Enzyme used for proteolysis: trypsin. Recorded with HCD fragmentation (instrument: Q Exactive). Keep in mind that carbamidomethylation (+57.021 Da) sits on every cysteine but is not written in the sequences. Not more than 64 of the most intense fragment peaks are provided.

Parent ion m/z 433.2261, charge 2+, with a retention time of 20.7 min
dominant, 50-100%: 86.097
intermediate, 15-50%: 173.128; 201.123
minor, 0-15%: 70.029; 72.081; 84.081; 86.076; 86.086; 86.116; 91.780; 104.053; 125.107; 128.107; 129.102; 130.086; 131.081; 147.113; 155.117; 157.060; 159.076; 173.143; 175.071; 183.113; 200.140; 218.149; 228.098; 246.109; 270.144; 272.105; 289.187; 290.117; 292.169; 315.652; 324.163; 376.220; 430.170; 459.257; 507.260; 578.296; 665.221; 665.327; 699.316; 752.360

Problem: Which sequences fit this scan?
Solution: LSSAMSAAK (very strong, 99%)

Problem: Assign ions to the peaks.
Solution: Imm-K-NH3 = 84.081, Imm-L/I = 86.097, Imm-M = 104.053, y1-H2O = 129.102, y1-NH3 = 130.086, SA-CO internal = 131.081, y1 = 147.113, SS-H2O internal = 157.060, SA internal = 159.076, a2 = 173.128, SS internal = 175.071, b2-H2O = 183.113, y2-H2O = 200.140, b2 = 201.123, y2 = 218.149, SSA-H2O internal = 228.098, SSA internal = 246.109, b3-H2O = 270.144, SAM-H2O internal = 272.105, y3 = 289.187, SAM internal = 290.117, y7-H2O^2+ = 324.163, y4 = 376.220, y5 = 507.260, y6 = 578.296, y7 = 665.327, y8 = 752.360

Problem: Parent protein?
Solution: Malate dehydrogenase, cytoplasmic (Mdh1, P14152), residues 240 to 248.

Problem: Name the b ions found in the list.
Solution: b2.

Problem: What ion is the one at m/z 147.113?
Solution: Ion y1 is the peak at m/z 147.113: the last residue (K), charge 1+.